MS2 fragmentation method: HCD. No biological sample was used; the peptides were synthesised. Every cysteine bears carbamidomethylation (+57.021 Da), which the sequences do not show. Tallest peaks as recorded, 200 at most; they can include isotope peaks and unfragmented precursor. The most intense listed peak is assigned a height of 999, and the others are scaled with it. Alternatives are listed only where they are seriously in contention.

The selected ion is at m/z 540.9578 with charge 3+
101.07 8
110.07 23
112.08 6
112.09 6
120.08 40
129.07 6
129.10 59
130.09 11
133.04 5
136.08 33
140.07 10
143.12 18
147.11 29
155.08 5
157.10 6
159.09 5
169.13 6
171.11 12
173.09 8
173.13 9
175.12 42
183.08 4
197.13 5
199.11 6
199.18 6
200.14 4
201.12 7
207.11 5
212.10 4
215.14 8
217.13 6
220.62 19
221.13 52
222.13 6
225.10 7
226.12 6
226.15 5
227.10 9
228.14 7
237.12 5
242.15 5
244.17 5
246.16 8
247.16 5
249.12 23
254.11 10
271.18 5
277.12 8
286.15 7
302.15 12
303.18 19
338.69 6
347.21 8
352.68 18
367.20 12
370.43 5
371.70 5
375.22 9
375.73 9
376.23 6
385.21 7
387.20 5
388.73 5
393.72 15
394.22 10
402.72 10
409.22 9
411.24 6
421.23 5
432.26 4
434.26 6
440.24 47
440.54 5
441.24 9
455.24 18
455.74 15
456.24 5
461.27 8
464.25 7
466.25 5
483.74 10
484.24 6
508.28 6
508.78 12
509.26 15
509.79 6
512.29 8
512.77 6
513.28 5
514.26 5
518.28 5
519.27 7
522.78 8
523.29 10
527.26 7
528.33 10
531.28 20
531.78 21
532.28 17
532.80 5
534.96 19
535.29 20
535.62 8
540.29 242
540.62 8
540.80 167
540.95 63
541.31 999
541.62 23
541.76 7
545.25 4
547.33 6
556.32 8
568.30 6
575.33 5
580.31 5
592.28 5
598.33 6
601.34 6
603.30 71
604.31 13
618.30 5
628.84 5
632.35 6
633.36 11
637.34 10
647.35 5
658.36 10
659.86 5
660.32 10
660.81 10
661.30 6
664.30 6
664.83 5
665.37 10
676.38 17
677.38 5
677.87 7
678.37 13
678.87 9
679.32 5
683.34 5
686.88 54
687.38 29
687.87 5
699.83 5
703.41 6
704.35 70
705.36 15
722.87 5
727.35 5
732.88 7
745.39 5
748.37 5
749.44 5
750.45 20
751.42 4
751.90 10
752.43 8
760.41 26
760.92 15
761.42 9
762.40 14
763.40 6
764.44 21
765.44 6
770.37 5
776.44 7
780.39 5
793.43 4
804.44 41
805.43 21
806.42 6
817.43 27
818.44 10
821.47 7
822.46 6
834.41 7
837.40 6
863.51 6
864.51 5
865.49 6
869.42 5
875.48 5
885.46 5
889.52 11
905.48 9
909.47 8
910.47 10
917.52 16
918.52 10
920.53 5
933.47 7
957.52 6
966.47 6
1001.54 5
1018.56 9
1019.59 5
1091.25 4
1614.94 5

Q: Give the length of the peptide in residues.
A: It has 13 residues.

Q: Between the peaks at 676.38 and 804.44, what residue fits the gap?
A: Subtraction gives 128.06, which matches the residue mass of glutamine (Q) (128.06).

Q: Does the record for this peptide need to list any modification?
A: None to report.

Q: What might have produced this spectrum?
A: TFVRATQLTYHQR [0.99]

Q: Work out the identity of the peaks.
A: 101.07 Q immonium, 110.07 H immonium, 112.09 R-NH3 immonium, 120.08 F immonium, 136.08 Y immonium, 155.08 AT-H2O internal, 173.09 AT internal, 175.12 y1+, 197.13 LT-H2O internal, 215.14 LT internal, 220.62 y3++, 221.13 a2+, 222.13 a2+ isotope, 242.15 QL internal, 249.12 b2+, 286.15 y2-NH3+, 302.15 y4++, 303.18 y2+, 338.69 b6++, 352.68 y5++, 393.72 b7-H2O++, 394.22 b7-H2O++ isotope, 402.72 b7++, 409.22 y6++, 440.24 y3+, 441.24 y3+ isotope, 464.25 y7-H2O++, 534.96 precursor-H2O+++, 535.29 precursor-H2O+++ isotope, 535.62 precursor-H2O+++ 2nd isotope, 547.33 a5+, 575.33 b5+, 603.30 y4+, 637.34 y10++, 658.36 b6-H2O+, 659.86 b11++, 676.38 b6+, 677.38 b6+ isotope, 677.87 y11-H2O++, 678.37 y11-NH3++, 678.87 y11-NH3++ isotope, 686.88 y11++, 687.38 y11++ isotope, 687.87 y11++ 2nd isotope, 704.35 y5+, 705.36 y5+ isotope, 751.90 y12-NH3++, 760.41 y12++, 776.44 a7+, 804.44 b7+, 805.43 b7+ isotope, 817.43 y6+, 889.52 a8+, 917.52 b8+, 918.52 b8+ isotope, 1001.54 b9-NH3+, 1018.56 b9+

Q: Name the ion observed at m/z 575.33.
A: The ion observed at m/z 575.33 is b5+. It represents the first 5 residues (TFVRA), charge 1+.